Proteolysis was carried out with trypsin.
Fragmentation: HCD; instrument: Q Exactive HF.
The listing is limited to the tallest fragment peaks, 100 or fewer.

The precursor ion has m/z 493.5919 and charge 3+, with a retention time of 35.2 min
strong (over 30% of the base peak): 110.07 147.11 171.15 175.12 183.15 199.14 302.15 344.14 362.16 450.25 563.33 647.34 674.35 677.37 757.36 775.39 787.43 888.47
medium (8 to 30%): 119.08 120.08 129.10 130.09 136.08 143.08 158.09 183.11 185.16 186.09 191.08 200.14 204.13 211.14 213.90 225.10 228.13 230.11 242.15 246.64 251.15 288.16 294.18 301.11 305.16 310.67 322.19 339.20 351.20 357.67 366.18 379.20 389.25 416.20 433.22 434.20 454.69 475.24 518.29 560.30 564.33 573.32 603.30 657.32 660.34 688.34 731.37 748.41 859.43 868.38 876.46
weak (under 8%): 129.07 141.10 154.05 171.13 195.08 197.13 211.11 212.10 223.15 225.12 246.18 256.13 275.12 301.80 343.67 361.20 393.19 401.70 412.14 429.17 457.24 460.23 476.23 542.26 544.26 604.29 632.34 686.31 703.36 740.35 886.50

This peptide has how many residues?
Number of residues: 12.

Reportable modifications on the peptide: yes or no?
No reportable modification.

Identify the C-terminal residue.
Arginine, symbol R.

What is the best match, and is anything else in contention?
SHHLQQANIQFR - 99%

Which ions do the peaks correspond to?
110.07 = immonium H, 120.08 = immonium F, 158.09 = y1-NH3, 175.12 = y1, 225.10 = b2, 302.15 = b5++, 305.16 = y2-NH3, 322.19 = y2, 344.14 = b3-H2O, 357.67 = b6-NH3++, 362.16 = b3, 366.18 = b6++, 393.19 = b7-NH3++, 401.70 = b7++, 433.22 = y3-NH3, 450.25 = y3, 475.24 = b4, 563.33 = y4, 603.30 = b5, 677.37 = y5, 731.37 = y6-NH3, 748.41 = y6, 859.43 = y7-NH3, 876.46 = y7

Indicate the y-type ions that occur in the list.
y1, y2, y3, y4, y5, y6 and y7.

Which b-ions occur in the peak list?
b2, b3, b4, b5, b6 and b7.